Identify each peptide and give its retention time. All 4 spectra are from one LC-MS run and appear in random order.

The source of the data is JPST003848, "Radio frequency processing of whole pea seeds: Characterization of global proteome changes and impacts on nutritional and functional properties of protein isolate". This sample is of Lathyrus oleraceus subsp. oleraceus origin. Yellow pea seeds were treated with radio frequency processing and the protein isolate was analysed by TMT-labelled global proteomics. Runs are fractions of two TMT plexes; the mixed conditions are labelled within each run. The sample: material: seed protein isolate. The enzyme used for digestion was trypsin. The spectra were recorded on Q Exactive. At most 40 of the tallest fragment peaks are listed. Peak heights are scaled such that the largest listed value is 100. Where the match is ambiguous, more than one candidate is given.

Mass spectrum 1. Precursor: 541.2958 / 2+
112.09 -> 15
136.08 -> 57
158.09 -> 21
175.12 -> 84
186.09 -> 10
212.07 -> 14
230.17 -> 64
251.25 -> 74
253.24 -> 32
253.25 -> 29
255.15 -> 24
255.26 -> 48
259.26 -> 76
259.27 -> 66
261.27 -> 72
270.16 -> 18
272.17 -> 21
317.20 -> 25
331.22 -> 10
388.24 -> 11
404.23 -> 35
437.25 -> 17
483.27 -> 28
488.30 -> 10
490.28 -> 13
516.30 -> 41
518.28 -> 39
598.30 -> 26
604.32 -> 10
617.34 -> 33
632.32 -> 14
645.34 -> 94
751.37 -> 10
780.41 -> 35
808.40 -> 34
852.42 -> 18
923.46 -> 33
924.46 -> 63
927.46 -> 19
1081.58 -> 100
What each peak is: y1 +R at 175.12, y3 +YV at 437.25, y6 +GQE at 751.37, b1 +[+229.1629]-T at 331.22, b2 +G at 388.24, b3 +Q at 516.30, b4 +E at 645.34, b5 +Y at 808.40, y1-17 at 158.09, a3 at 488.30, a4 at 617.34, a5 at 780.41, prec at 1081.58, immonium R-17 at 112.09, immonium Y at 136.08, whole tag at 230.17
Shortlist:
* [+229.1629]-TGQEYVR (confident, 99%)
RT (min): 20.4

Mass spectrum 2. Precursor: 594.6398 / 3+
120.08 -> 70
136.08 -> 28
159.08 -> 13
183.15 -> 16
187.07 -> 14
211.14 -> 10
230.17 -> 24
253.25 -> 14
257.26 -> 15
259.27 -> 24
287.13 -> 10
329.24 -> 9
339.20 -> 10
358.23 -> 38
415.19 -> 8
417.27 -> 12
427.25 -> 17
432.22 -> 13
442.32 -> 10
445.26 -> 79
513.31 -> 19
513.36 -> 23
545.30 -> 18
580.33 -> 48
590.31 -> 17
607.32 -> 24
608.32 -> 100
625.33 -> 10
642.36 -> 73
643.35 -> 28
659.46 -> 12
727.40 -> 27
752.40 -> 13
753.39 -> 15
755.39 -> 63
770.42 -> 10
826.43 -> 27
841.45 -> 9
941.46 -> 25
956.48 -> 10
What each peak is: y3 +QRE at 432.22, y4 +L at 545.30, y5 +P at 642.36, y6 +Q at 770.42, y7 +A at 841.45, y8 +N[+0.9840] at 956.48, b1 +[+229.1629]-Q at 358.23, b2 +S at 445.26, b3 +Y at 608.32, b4 +F at 755.39, b5 +A at 826.43, b6 +N[+0.9840] at 941.46, y2-17 at 287.13, y3-17 at 415.19, y5-17 at 625.33, y6-18 at 752.40, y6-17 at 753.39, b2-18 at 427.25, b3-18 at 590.31, a2 at 417.27, a3 at 580.33, a4 at 727.40, AN[+0.9840]-28 internal at 159.08, PL-28 internal at 183.15, AN[+0.9840] internal at 187.07, PL internal at 211.14, QPL internal at 339.20, immonium F at 120.08, immonium Y at 136.08, whole tag at 230.17
Shortlist:
* [+229.1629]-QSYFAN[+0.9840]AQPLQRE (confident, 99%)
RT (min): 46.8

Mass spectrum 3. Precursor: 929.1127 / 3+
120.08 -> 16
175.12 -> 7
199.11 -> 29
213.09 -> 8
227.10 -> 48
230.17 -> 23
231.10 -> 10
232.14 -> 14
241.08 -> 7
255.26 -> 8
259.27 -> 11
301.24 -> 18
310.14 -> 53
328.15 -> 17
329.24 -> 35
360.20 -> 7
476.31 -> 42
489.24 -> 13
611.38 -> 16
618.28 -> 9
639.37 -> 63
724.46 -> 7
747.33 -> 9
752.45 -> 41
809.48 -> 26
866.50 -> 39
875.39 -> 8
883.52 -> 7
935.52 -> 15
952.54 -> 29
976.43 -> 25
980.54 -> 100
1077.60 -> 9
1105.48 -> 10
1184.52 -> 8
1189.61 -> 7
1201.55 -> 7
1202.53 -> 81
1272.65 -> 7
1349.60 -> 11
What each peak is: y1 +R at 175.12, y2 +G at 232.14, y3 +Q at 360.20, y4 +Q[+0.9840] at 489.24, y5 +E at 618.28, y6 +E at 747.33, y7 +Q at 875.39, y8 +T at 976.43, y9 +E at 1105.48, y10 +P at 1202.53, y11 +F at 1349.60, b1 +[+229.1629]-V at 329.24, b2 +F at 476.31, b3 +Y at 639.37, b4 +L at 752.45, b5 +G at 809.48, b6 +G at 866.50, b7 +N at 980.54, b8 +P at 1077.60, y10-18 at 1184.52, b9-17 at 1189.61, a1 at 301.24, a3 at 611.38, a4 at 724.46, a7 at 952.54, PE-28 internal at 199.11, ET-18 internal at 213.09, PE internal at 227.10, ET internal at 231.10, PET-18 internal at 310.14, PET internal at 328.15, immonium F at 120.08, whole tag at 230.17
Shortlist:
* [+229.1629]-VFYLGGNPETEFPETQEEQ[+0.9840]QGR (probable, 85%)
* [+229.1629]-VFYLGGNPETEFPETQEEQQ[+0.9840]GR (unlikely, 15%)
RT (min): 68.4

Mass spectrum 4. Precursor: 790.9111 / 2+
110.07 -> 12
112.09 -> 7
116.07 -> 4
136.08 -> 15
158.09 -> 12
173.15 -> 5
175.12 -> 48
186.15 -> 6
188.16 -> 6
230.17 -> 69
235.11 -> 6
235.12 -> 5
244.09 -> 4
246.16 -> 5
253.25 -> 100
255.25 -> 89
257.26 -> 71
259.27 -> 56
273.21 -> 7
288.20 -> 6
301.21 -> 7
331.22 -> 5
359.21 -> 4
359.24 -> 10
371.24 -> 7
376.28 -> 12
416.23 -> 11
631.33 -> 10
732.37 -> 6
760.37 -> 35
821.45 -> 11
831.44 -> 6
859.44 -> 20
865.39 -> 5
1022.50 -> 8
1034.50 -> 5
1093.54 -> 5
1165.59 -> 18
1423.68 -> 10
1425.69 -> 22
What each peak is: y1 +R at 175.12, y2 +A at 246.16, y3 +L at 359.24, y7 at 821.45, y10 +TNE at 1165.59, b1 +[+229.1629]-A at 301.21, b2 +D at 416.23, b4 +TN at 631.33, b5 +E at 760.37, b6 +V at 859.44, b7 +Y at 1022.50, b8 +A at 1093.54, y1-17 at 158.09, a1 at 273.21, a5 at 732.37, a6 at 831.44, immonium R-17 at 112.09, immonium Y at 136.08, whole tag at 230.17
Shortlist:
* [+229.1629]-ADTNEVYAELAR (confident, 99%)
RT (min): 49.3